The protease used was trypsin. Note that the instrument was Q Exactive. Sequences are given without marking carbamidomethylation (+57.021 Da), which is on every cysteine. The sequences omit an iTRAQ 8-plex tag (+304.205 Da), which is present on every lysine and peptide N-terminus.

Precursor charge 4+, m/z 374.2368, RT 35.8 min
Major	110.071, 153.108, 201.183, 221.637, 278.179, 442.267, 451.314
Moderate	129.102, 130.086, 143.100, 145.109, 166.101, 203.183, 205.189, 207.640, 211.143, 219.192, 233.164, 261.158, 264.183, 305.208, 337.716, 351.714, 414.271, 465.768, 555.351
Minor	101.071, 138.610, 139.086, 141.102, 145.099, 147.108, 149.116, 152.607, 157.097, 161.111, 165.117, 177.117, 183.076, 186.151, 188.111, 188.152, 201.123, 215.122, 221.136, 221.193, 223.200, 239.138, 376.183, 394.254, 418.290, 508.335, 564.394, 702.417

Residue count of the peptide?
Number of residues: 7.

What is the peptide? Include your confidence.
HLFIDLK
Conf.: 0.95

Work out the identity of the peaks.
b1 442.267 | b1^2 221.637 | b2^2 278.179 | y1 451.314 | imm. H 110.071 | b3^2 351.714 | b2 555.351 | internal LF-CO 233.164 | a1 414.271 | tag ion 305.208 | b5^2 465.768 | internal LF 261.158 | b3 702.417 | internal FID 376.183 | y2 564.394

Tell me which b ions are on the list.
b1, b2, b3 and b5.

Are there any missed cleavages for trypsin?
None.

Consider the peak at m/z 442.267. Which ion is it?
That's b1 at m/z 442.267, in other words the first residue (H), charge 1+.